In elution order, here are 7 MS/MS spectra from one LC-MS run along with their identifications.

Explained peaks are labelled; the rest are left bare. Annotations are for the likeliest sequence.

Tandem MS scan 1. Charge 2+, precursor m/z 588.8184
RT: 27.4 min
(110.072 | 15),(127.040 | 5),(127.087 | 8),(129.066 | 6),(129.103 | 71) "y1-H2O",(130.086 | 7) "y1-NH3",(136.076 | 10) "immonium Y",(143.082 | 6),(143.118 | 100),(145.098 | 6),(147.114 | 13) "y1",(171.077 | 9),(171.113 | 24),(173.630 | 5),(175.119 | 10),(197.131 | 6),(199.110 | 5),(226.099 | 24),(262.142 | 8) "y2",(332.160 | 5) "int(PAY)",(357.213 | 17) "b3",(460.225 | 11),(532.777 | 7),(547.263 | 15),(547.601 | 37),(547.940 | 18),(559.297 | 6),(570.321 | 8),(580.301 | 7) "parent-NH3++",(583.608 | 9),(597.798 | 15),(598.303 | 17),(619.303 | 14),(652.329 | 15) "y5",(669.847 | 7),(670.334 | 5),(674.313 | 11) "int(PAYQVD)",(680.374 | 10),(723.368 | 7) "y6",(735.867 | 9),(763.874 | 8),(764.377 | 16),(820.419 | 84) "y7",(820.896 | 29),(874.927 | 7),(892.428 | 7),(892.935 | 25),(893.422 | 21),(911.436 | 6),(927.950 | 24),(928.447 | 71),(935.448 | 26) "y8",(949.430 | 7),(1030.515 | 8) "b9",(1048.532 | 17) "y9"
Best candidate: KLDPAYQVDK
Reliability: high, 99%

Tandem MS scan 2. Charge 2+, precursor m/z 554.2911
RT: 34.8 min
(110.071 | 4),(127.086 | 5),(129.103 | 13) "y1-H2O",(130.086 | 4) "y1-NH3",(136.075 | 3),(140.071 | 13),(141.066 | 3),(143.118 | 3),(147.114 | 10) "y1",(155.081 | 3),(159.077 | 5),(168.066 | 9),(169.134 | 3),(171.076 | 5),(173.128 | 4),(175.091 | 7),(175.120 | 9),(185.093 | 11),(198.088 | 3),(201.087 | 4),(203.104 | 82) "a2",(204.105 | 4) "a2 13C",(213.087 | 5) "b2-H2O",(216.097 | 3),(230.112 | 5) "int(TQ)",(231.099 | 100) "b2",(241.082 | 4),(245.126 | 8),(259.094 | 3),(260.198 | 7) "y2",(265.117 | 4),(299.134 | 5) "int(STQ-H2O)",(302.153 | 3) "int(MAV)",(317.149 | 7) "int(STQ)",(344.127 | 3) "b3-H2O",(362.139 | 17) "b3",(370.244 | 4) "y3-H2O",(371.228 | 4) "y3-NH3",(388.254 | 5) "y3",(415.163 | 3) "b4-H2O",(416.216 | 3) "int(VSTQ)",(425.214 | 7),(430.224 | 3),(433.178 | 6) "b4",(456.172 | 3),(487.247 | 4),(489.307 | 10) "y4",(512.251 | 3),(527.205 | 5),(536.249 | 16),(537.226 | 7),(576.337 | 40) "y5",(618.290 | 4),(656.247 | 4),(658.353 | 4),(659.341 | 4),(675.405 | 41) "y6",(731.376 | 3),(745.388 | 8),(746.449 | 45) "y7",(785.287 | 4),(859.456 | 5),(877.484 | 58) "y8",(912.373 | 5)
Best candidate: TEMAVSTQIK
Reliability: high, 99%

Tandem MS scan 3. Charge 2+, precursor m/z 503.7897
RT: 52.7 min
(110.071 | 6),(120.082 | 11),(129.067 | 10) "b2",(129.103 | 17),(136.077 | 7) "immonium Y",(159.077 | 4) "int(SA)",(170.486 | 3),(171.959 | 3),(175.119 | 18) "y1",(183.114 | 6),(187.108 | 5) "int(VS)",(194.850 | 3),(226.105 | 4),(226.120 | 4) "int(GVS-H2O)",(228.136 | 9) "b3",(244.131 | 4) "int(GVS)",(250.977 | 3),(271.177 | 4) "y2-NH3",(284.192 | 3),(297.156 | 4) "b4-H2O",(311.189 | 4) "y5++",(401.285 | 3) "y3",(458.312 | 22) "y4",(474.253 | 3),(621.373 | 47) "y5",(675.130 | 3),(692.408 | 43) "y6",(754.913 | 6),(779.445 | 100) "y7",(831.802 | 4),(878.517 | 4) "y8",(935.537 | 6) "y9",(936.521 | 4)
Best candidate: AGVSAYGIIR
Reliability: high, 99%

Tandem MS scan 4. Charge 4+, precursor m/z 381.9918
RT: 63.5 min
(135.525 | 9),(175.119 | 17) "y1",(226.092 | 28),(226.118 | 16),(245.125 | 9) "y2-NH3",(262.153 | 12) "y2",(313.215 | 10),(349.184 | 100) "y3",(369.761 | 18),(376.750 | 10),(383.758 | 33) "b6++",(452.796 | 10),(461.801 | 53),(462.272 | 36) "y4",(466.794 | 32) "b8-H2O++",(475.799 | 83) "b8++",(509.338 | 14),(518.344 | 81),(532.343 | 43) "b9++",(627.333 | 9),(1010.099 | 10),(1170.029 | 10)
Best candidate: RNRLILPSLISSR
Reliability: high, 99%

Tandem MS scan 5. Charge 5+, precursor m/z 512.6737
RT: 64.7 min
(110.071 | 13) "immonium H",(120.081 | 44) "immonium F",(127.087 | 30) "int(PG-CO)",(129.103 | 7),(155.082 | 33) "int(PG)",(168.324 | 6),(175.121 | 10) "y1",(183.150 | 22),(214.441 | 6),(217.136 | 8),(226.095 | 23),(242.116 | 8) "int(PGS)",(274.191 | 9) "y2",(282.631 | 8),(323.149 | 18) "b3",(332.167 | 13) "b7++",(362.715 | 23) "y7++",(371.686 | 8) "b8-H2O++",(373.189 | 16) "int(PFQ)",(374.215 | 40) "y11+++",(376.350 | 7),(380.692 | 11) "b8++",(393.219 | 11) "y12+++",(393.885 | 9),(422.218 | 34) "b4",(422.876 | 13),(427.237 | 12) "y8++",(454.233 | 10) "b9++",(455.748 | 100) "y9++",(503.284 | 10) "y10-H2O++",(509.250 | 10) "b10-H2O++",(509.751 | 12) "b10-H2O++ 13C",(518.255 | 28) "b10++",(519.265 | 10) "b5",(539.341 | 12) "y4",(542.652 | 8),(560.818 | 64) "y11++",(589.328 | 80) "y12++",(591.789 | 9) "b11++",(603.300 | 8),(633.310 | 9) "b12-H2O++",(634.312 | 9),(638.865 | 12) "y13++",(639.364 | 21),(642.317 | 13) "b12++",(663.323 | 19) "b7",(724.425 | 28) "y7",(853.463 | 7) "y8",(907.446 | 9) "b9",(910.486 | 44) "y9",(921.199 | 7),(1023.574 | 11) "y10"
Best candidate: GQHVPGSPFQFTVGPLGEGGAHKVR
Reliability: high, 99%

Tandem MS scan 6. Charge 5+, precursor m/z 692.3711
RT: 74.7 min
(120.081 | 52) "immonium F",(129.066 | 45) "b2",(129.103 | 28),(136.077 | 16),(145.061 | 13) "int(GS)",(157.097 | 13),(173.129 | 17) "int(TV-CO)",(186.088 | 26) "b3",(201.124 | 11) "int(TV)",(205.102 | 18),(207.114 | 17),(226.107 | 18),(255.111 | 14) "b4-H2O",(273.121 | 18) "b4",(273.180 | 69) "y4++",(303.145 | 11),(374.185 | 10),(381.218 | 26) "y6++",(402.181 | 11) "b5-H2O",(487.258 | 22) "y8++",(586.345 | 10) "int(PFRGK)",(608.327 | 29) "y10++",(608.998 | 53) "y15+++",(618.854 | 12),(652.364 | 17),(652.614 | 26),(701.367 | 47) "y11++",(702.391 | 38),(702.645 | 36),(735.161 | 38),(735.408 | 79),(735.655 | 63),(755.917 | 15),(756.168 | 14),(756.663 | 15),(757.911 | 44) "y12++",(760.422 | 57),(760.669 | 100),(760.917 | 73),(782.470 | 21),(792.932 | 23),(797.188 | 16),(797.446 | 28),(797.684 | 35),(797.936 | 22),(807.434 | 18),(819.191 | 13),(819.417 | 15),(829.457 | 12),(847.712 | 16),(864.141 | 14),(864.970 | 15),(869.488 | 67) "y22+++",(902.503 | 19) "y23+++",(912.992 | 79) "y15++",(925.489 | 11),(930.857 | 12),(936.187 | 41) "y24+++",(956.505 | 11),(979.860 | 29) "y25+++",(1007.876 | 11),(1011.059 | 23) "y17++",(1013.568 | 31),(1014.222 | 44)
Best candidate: AGGSFTMTVPFRGKPVPNVLWNKPDTDLRTR
Reliability: high, 99%

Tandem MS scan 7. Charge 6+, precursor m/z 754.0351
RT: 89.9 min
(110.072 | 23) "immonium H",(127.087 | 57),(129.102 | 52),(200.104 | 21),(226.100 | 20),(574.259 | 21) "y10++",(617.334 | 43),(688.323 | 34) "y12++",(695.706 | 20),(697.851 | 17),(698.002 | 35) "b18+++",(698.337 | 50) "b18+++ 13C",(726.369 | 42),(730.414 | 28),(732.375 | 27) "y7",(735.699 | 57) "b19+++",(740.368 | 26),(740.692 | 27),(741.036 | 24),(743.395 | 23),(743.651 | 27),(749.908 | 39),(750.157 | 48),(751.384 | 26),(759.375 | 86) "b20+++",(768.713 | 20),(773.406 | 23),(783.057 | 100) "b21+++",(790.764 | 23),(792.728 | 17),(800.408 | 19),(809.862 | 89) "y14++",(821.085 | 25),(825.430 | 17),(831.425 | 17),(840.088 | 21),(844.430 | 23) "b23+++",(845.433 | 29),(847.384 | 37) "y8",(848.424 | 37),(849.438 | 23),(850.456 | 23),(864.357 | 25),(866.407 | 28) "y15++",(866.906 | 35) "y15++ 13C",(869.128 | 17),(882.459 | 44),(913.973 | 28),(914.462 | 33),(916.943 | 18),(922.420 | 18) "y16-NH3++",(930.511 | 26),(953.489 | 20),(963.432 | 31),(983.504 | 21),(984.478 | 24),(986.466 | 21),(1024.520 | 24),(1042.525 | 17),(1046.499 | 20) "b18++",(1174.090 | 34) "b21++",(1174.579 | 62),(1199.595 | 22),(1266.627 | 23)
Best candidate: KHEAFESDLAAHQDRVEQIAAIAQELNELDYHDAASVNDR
Reliability: fairly high, 90%

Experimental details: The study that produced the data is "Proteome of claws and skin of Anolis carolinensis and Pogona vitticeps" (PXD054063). Species listed for the study: Anolis carolinensis and Pogona vitticeps. Conditions of this sample: material: back skin. Digestion of the proteins employed trypsin. The instrument in this experiment was Orbitrap Exploris 480; ions were fragmented by HCD.